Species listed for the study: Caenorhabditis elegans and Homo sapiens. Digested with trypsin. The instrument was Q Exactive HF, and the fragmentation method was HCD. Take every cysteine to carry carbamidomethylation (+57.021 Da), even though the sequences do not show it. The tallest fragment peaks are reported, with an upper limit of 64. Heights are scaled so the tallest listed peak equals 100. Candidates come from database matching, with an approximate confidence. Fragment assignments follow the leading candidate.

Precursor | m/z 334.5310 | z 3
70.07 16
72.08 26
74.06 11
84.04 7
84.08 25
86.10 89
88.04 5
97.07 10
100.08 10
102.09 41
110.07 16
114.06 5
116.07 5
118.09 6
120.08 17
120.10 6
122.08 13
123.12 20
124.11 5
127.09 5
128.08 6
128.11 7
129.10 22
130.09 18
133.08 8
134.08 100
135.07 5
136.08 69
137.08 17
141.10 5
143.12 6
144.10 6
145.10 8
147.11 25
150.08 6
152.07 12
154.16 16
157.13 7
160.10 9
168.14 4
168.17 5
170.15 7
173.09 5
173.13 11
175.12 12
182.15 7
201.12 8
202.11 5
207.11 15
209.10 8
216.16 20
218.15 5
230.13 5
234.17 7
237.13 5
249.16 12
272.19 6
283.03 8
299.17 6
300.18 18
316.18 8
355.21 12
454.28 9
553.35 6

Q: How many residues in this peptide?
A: 9 residues in total.

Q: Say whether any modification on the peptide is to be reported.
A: No, none to report.

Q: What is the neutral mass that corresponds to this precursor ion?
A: M = (m/z − 1.00728) × 3 = 1000.571 Da.

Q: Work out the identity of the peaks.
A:
147.11 y1 +K
74.06 y1^2+
218.15 y2 +A
355.21 y3 +H
454.28 y4 +V
553.35 y5 +V
129.10 y1-H2O
130.09 y1-NH3
201.12 y2-NH3
249.16 a2
72.08 imm V
84.08 imm K-NH3
86.10 imm L/I
110.07 imm H
136.08 imm Y

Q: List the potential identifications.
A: LYATVVHAK
P(correct): 0.95
Other possibilities: none

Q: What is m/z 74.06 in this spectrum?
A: The signal at m/z 74.06 corresponds to y1^2+, namely the last residue (K), charge 2+.

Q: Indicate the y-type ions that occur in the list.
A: y1, y2, y3, y4 and y5.